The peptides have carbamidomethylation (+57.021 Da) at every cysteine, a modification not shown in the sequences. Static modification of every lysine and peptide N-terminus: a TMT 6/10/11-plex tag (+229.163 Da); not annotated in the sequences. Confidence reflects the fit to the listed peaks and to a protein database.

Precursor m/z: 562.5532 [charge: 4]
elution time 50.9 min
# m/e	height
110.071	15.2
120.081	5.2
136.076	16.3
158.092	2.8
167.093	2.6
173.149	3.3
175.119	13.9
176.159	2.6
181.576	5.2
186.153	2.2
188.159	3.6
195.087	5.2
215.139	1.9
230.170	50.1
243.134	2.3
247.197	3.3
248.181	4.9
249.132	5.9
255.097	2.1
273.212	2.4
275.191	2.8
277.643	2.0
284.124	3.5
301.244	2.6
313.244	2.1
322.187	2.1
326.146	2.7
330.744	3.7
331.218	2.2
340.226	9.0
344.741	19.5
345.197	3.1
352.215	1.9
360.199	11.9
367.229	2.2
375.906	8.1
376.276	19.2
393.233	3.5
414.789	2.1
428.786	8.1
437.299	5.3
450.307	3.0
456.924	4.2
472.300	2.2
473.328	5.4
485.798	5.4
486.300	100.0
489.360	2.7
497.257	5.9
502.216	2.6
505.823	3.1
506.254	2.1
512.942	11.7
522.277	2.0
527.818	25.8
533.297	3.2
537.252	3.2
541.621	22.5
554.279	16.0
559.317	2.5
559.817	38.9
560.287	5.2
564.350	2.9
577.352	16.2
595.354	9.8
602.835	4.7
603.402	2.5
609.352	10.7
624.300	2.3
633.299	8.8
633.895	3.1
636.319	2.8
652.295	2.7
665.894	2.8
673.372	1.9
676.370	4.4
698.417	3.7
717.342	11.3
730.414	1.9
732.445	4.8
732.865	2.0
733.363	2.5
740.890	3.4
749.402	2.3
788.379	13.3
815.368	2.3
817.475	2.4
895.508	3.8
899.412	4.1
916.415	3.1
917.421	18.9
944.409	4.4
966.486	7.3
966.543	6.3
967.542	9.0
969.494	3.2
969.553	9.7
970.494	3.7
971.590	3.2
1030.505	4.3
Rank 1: TKPADM(ox)VIEAYGHGQR 99%
PTMs: oxidation on M6; Calculated monoisotopic mass: 2246.1883 Da; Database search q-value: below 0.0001; Precursor neutral mass: 2246.184 Da
Peak identities:
ion	m/z
imm(H)	110.071
imm(Y)	136.076
y1-NH3	158.092
int. GH-CO	167.093
y1	175.119
int. GH	195.087
int. IE-CO	215.139
cleaved tag	230.170
int. IE	243.134
y4²⁺	249.132
y5²⁺	277.643
int. PAD	284.124
b1	331.218
b2²⁺	344.741
y3	360.199
b4²⁺	428.786
b5²⁺	486.300
y4	497.257
y5-NH3	537.252
y5	554.279
b6²⁺	559.817
b7²⁺	609.352
b8²⁺	665.894
y6	717.342
b9²⁺	730.414
y7	788.379
y8-H2O	899.412
y8	917.421
b5	971.590
y9	1030.505

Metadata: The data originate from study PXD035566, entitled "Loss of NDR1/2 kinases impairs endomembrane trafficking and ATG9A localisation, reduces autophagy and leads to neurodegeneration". Sample origin: Mus musculus. The sample: strain: C57BL/6J background; material: hippocampus; time: postnatal day 20; extract: total proteome (phospho-enrichment flow-through), high-pH reversed-phase fraction; tmt mix: 5 control and 5 Ndr1/2 double knockout hippocampi; fraction: high-pH fraction 4. The proteins had been digested by trypsin. The spectra come from Orbitrap Eclipse, and fragmentation was by HCD.